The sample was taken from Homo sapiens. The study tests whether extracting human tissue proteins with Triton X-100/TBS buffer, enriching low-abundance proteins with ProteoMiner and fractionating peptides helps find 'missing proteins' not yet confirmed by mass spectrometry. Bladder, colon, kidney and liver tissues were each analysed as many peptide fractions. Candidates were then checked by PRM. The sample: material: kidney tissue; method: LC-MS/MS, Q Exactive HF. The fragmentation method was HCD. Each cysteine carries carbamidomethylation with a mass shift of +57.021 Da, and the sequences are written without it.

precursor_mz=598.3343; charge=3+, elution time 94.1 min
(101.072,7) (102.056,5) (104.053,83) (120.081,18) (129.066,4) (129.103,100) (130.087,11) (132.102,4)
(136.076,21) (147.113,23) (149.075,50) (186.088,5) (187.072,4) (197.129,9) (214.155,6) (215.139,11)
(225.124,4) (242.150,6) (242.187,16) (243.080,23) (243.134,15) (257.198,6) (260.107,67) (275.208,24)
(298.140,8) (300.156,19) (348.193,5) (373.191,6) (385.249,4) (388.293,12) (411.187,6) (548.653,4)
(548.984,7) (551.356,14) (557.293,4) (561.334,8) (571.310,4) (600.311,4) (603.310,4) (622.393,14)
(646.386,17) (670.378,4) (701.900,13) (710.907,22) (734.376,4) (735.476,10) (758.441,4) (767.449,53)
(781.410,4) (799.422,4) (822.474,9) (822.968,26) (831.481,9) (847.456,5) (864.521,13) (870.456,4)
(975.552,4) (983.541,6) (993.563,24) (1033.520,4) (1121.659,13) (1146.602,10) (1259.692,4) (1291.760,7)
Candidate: MQIEGLKEELAYLKK
How sure: 99%
Other candidates: n/a
Mass error: +0.3 ppm | Share of listed intensity explained: 80% | Source protein: Keratin, type I cytoskeletal 19 (KRT19, P08727) | Organism: Homo sapiens | Precursor neutral mass: 1791.981 Da | Order not shown by the fragments: G5-L6
Assigned peaks:
(101.072,7)[imm. Q] (102.056,5)[imm. E] (104.053,83)[imm. M] (120.081,18)[?] (129.066,4)[?] (129.103,100)[y1-H2O] (130.087,11)[y1-NH3] (132.102,4)[?]
(136.076,21)[imm. Y] (147.113,23)[y1] (149.075,50)[?] (186.088,5)[?] (187.072,4)[int. EG] (197.129,9)[?] (214.155,6)[int. QI-CO] (215.139,11)[int. IE-CO]
(225.124,4)[int. IE-H2O] (242.150,6)[int. QI] (242.187,16)[int. LK] (243.080,23)[b2-NH3] (243.134,15)[int. IE] (257.198,6)[y2-H2O] (260.107,67)[b2] (275.208,24)[y2]
(298.140,8)[?] (300.156,19)[int. IEG] (348.193,5)[int. LAY] (373.191,6)[b3] (385.249,4)[?] (388.293,12)[y3] (411.187,6)[?] (548.653,4)[?]
(548.984,7)[?] (551.356,14)[y4] (557.293,4)[?] (561.334,8)[y9^2] (571.310,4)[?] (600.311,4)[?] (603.310,4)[?] (622.393,14)[y5]
(646.386,17)[y11^2] (670.378,4)[?] (701.900,13)[y12-H2O^2] (710.907,22)[y12^2] (734.376,4)[?] (735.476,10)[y6] (758.441,4)[y13-H2O^2] (767.449,53)[y13^2]
(781.410,4)[?] (799.422,4)[?] (822.474,9)[y14-H2O^2] (822.968,26)[y14-NH3^2] (831.481,9)[y14^2] (847.456,5)[?] (864.521,13)[y7] (870.456,4)[?]
(975.552,4)[y8-H2O] (983.541,6)[?] (993.563,24)[y8] (1033.520,4)[?] (1121.659,13)[y9] (1146.602,10)[?] (1259.692,4)[?] (1291.760,7)[y11]